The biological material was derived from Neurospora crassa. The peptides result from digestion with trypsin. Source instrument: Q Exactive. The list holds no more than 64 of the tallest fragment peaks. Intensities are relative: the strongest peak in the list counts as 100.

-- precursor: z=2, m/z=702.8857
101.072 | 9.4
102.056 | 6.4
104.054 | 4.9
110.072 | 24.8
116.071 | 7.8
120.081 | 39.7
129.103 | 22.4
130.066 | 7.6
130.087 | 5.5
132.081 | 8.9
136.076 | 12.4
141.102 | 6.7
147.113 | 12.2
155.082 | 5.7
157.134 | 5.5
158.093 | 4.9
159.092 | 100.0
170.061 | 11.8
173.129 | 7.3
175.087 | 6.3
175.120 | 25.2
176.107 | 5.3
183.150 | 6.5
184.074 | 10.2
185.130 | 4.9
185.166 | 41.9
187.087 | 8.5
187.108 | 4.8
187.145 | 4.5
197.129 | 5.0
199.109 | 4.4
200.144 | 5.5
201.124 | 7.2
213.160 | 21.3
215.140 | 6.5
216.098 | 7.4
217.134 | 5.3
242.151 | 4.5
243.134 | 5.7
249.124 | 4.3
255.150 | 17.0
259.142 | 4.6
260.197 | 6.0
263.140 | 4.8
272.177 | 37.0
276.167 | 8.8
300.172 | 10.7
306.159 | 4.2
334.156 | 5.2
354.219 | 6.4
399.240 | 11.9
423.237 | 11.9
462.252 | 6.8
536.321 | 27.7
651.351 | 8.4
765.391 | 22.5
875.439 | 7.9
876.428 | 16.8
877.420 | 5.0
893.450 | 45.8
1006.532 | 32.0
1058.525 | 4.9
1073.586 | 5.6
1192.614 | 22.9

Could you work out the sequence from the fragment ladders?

Precursor neutral mass is 1403.757 Da (m/z 702.8857, charge state 2+).

y ions: C-terminus first, starting mass water plus a proton (19.018):
y1 175.120: +156.102 = R
y2 276.167: +101.047 = T
y3 423.237: +147.070 = F
y4 536.321: +113.084 = L/I
y5 651.351: +115.030 = D
y6 765.391: +114.040 = N
y7 893.450: +128.059 = Q
y8 1006.532: +113.082 = L/I
y9 1192.614: +186.082 = W
Last y ion to MH+: 212.15 = a gap that could be L/I + V

The b ions, taken from the N-terminus, build up from a proton (1.007):
b2 213.160: +212.153 = a gap that could be L/I + V
b3 399.240: +186.080 = W

These steps get as far as <212.153>WLQNDLFTR, leaving the gaps open. Mass does not tell L from I, so L stands for either.

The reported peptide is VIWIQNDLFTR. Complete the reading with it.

Gap 212.153 -> VI (212.152)
The whole peptide comes to 1403.756 Da, against 1403.757 measured.

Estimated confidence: 99%
Fragment matches: 101.072 [Q immonium] | 120.081 [F immonium] | 158.093 [y1-17] | 159.092 [W immonium] | 175.120 [y1] | 185.166 [a2] | 213.160 [b2] | 242.151 [int IQ] | 249.124 [int FT] | 259.142 [y2-17] | 272.177 [int IW-28] | 276.167 [y2] | 300.172 [int IW] | 399.240 [b3] | 423.237 [y3] | 536.321 [y4] | 651.351 [y5] | 765.391 [y6] | 875.439 [y7-18] | 876.428 [y7-17] | 893.450 [y7] | 1006.532 [y8] | 1192.614 [y9]